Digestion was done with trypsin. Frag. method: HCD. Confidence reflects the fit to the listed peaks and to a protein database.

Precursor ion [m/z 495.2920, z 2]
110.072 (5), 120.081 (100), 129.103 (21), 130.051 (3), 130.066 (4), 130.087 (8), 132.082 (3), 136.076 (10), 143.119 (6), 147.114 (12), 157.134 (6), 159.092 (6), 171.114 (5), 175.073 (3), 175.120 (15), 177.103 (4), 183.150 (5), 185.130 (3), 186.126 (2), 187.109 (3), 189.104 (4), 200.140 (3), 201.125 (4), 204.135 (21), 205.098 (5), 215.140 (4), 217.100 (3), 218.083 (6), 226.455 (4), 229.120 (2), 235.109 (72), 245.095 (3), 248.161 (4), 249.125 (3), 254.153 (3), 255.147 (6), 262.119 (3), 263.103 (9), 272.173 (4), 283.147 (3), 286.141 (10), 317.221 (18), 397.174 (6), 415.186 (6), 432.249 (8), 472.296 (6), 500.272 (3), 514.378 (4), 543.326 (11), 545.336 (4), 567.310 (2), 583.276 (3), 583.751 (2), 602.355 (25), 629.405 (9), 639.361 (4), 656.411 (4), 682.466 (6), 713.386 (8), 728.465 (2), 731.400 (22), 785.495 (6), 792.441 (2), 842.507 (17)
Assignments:
ion	m/z
y1 +R	175.120
y4 +LIL	514.378
y5 +D	629.405
y6 +V	728.465
y7 +G	785.495
y8 +G	842.507
b2 +FG	205.098
b3 +G	262.119
a2	177.103
immonium F	120.081
Call: FGGVDLILR (99%)
Mods: none
Precursor mass error: -1.1 ppm
Share of listed intensity explained: 29%
Backbone bonds with an ion: 6 of 8
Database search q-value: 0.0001
Residues whose order the peaks leave open: none